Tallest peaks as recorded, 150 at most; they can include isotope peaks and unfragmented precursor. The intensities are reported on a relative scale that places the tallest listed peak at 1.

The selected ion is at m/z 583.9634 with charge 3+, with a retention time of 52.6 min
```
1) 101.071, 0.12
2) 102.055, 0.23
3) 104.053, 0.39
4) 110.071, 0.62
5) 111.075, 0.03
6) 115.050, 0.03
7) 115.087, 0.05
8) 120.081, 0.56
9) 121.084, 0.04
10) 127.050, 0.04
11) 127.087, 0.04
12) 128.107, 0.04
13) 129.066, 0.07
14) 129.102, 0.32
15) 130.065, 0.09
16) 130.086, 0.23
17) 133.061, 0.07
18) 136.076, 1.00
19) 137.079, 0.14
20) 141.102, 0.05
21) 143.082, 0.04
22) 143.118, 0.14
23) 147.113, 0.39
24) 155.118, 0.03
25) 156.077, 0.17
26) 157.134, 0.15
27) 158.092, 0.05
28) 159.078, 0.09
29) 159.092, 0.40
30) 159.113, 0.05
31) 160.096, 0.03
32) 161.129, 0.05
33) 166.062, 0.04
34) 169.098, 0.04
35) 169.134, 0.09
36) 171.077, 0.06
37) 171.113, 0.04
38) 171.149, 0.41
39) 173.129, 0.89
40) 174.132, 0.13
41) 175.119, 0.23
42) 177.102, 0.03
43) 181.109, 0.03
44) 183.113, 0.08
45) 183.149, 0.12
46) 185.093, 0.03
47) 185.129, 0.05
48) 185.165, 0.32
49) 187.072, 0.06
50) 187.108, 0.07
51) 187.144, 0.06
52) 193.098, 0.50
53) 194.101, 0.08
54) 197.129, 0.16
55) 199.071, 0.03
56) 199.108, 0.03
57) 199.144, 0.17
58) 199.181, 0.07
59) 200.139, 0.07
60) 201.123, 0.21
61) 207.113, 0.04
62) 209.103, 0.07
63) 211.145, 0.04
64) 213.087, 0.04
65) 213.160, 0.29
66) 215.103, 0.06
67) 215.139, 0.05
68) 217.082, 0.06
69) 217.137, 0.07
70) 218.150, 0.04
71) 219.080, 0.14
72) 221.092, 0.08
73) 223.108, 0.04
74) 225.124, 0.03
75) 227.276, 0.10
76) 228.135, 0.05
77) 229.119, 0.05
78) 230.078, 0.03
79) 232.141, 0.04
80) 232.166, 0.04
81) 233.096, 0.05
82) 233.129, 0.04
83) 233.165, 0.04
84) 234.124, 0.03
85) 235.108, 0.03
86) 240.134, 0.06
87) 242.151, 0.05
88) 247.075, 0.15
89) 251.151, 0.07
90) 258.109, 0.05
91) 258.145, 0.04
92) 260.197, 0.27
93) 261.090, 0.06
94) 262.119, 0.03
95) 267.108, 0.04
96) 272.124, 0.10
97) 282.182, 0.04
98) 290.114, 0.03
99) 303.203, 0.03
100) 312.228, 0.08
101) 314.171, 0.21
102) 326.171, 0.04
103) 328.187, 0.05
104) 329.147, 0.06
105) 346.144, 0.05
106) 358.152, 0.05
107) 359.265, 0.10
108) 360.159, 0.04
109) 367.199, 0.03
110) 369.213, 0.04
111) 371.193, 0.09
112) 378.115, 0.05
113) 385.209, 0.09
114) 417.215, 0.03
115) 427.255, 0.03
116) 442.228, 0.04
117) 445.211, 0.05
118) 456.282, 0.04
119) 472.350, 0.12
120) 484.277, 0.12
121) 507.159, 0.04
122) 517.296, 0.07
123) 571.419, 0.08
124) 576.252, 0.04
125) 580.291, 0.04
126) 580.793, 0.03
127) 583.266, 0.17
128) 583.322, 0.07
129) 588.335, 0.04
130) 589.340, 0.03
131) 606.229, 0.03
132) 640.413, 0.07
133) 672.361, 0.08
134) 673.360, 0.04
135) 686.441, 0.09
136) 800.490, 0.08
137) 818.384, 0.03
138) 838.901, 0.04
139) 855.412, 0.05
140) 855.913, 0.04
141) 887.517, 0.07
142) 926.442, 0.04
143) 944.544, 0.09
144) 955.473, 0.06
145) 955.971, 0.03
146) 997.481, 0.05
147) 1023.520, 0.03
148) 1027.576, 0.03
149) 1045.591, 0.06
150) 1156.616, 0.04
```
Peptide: VVDMMETGSNDVLVIK
Confidence: low, 50%
Next best: VVDMMETGSNDVIVIK (low, 50%)
Precursor neutral mass: 1748.868 Da
Marked peaks (top candidate): 102.055 immonium E, 104.053 immonium M, 129.102 y1-H2O, 130.086 y1-NH3, 147.113 y1, 171.149 a2, 199.144 b2, 260.197 y2, 312.228 int VLV, 314.171 b3, 328.187 int DVL, 329.147 int NDV, 346.144 int VDM, 359.265 y3, 378.115 int DMM, 417.215 a4, 427.255 int DVLV, 442.228 int NDVL, 445.211 b4, 472.350 y4, 507.159 int DMME, 571.419 y5, 576.252 b5, 686.441 y6, 800.490 y7, 887.517 y8, 944.544 y9, 1027.576 y10-H2O, 1045.591 y10, 1156.616 y11-H2O

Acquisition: The enzyme used for digestion was trypsin. The data were collected using HCD fragmentation.